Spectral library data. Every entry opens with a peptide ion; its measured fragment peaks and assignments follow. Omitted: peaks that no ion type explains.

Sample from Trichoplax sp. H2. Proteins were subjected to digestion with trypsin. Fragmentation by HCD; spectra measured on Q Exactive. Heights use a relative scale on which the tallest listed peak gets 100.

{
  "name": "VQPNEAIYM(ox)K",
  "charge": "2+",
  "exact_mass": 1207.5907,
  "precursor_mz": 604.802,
  "productMz": [84.045, 84.081, 86.097, 87.055, 101.071, 102.055, 129.102, 130.086, 136.075, 147.113, 200.139, 211.107, 228.134, 294.146, 341.145, 412.182, 457.211, 482.722, 491.239, 641.330, 884.426, 917.468, 981.468],
  "y": [11, 18, 100, 2, 3, 10, 35, 10, 10, 21, 11, 40, 56, 9, 6, 6, 21, 4, 22, 5, 3, 30, 30],
  "label": ["imm E-H2O", "imm K-NH3", "imm L/I", "imm N", "imm Q", "imm E", "y1-H2O", "y1-NH3", "imm Y", "y1", "a2", "b2-NH3", "b2", "y2", "internal PNE", "internal PNEA", "y3", "y8-NH3++", "y8++", "y5", "y7", "y8-CH4SO", "y8"]
}
Probability correct: 0.99

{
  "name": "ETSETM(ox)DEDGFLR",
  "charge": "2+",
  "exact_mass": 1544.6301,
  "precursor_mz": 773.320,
  "productMz": [120.081, 175.119, 189.086, 199.070, 203.103, 213.086, 217.081, 231.097, 288.203, 300.119, 492.292, 550.235, 607.319, 736.361, 851.387, 998.416, 1035.475, 1099.473],
  "y": [41, 100, 14, 55, 12, 58, 62, 25, 49, 49, 69, 13, 63, 53, 79, 46, 23, 65],
  "label": ["imm F", "y1", "internal TS", "internal SE-H2O", "a2", "b2-H2O", "internal SE", "b2", "y2", "b3-H2O", "y4", "y9++", "y5", "y6", "y7", "y8", "y9-CH4SO", "y9"]
}
Probability correct: 0.99

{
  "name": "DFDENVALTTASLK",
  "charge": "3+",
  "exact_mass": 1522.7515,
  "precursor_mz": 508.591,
  "productMz": [120.081, 129.102, 130.086, 147.113, 159.077, 185.092, 186.123, 187.143, 197.128, 201.123, 203.103, 214.118, 215.138, 217.081, 226.082, 235.107, 244.092, 245.076, 260.196, 263.102, 325.151, 341.109, 343.161, 347.227, 359.120, 378.129, 393.738, 418.266, 458.189, 489.161, 519.312, 602.355, 620.361, 621.220, 703.258, 715.428, 720.278, 733.446, 786.469, 804.483],
  "y": [52, 27, 13, 20, 3, 4, 10, 5, 4, 45, 3, 5, 10, 12, 3, 100, 15, 29, 13, 22, 3, 4, 12, 23, 34, 14, 3, 19, 4, 3, 29, 3, 64, 18, 8, 3, 14, 58, 10, 23],
  "label": ["imm F", "y1-H2O", "y1-NH3", "y1", "internal AS", "internal TT-H2O", "internal NV-CO", "internal LT-CO", "internal LT-H2O", "y4-NH3++", "internal TT", "internal NV", "internal LT", "internal DE-CO", "internal EN-H2O", "a2", "internal EN", "internal DE", "y2", "b2", "internal ENV-H2O", "internal DEN-H2O", "internal ENV", "y3", "internal DEN", "b3", "y8-H2O++", "y4", "internal DENV", "b4-H2O", "y5", "y6-H2O", "y6", "b5", "b6-NH3", "y7-H2O", "b6", "y7", "y8-H2O", "y8"]
}
Probability correct: 0.99

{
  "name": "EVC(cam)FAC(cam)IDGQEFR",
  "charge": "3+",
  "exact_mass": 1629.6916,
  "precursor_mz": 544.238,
  "productMz": [84.045, 86.097, 88.040, 101.071, 102.055, 120.081, 133.043, 158.092, 175.119, 186.086, 201.123, 211.107, 229.117, 322.187, 371.137, 379.143, 389.150, 451.229, 518.206, 589.236, 607.250, 636.311, 733.321, 751.332, 864.419],
  "y": [6, 100, 2, 3, 1, 47, 15, 1, 10, 1, 6, 1, 2, 5, 7, 3, 3, 1, 2, 1, 2, 10, 1, 7, 1],
  "label": ["imm E-H2O", "imm L/I", "imm D", "imm Q", "a1", "imm F", "imm C(cam)", "y1-NH3", "y1", "internal GQ", "a2", "b2-H2O", "b2", "y2", "b3-H2O", "internal C(cam)FA", "b3", "y3", "b4-H2O", "b5-H2O", "b5", "y5", "y6-H2O", "y6", "y7"]
}
Probability correct: 0.99